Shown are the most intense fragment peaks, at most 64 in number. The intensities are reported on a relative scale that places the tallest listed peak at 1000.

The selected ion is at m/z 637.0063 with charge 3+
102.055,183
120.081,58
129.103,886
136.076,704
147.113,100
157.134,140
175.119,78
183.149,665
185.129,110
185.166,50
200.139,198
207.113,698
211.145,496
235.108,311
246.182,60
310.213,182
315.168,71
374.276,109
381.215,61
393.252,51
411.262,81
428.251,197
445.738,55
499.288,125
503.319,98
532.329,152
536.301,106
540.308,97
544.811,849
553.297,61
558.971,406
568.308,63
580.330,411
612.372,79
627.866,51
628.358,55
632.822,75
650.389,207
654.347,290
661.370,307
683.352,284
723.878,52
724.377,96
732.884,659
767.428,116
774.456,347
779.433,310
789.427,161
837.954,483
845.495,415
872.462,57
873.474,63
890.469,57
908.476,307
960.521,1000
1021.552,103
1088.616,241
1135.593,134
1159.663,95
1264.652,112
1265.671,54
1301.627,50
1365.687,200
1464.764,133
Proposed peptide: YAPIVTENLEEFEKVK (99%)
PTMs: none | Elemental formula: C88H137N19O28 | Calculated mass: 1907.9880 Da | Precursor mass error: +4.7 ppm | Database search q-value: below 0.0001 | Protein match: A-type ATP synthase subunit C (atpC, Q6LYE9) | Position in protein: 309-324 | Taxon: Methanococcus maripaludis | Order taken from the database: none
Peak assignments:
102.055,183 = Imm-E
120.081,58 = Imm-F
129.103,886 = y1-H2O
136.076,704 = Imm-Y
147.113,100 = y1
157.134,140 = ?
175.119,78 = ?
183.149,665 = ?
185.129,110 = ?
185.166,50 = ?
200.139,198 = ?
207.113,698 = a2
211.145,496 = ?
235.108,311 = b2
246.182,60 = y2
310.213,182 = int. PIV
315.168,71 = ?
374.276,109 = y3
381.215,61 = y6-H2O^2
393.252,51 = ?
411.262,81 = int. PIVT
428.251,197 = ?
445.738,55 = y7-H2O^2
499.288,125 = ?
503.319,98 = y4
532.329,152 = ?
536.301,106 = ?
540.308,97 = int. PIVTE
544.811,849 = ?
553.297,61 = ?
558.971,406 = y14^3
568.308,63 = y9^2
580.330,411 = ?
612.372,79 = ?
627.866,51 = ?
628.358,55 = ?
632.822,75 = y10^2
650.389,207 = y5
654.347,290 = int. PIVTEN
661.370,307 = ?
683.352,284 = y11^2
723.878,52 = y12-H2O^2
724.377,96 = y12-NH3^2
732.884,659 = y12^2
767.428,116 = ?
774.456,347 = ?
779.433,310 = y6
789.427,161 = y13^2
837.954,483 = y14^2
845.495,415 = ?
872.462,57 = ?
873.474,63 = y15^2
890.469,57 = y7-H2O
908.476,307 = y7
960.521,1000 = ?
1021.552,103 = y8
1088.616,241 = ?
1135.593,134 = y9
1159.663,95 = ?
1264.652,112 = y10
1265.671,54 = ?
1301.627,50 = ?
1365.687,200 = y11
1464.764,133 = y12
Probably co-isolated: IAKDAIEMLLR, charge 2, m/z 636.87; its peaks: y1 175.119, b2 185.129, b4 428.251, b5 499.288, y4 532.329, b6 612.372, y5 661.370, y6 774.456, y7 845.495, b8 872.462, y8 960.521, y9 1088.616

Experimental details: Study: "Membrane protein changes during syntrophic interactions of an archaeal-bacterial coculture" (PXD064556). Species listed for the study: Nitratidesulfovibrio vulgaris str. Hildenborough and Methanococcus maripaludis S2. Conditions of this sample: treatment: monoculture; material: whole cells; medium: CCMA medium, anaerobic, 37 °C; time: stationary phase. The protease used was trypsin. How were the spectra acquired? On Orbitrap Exploris 480, using HCD.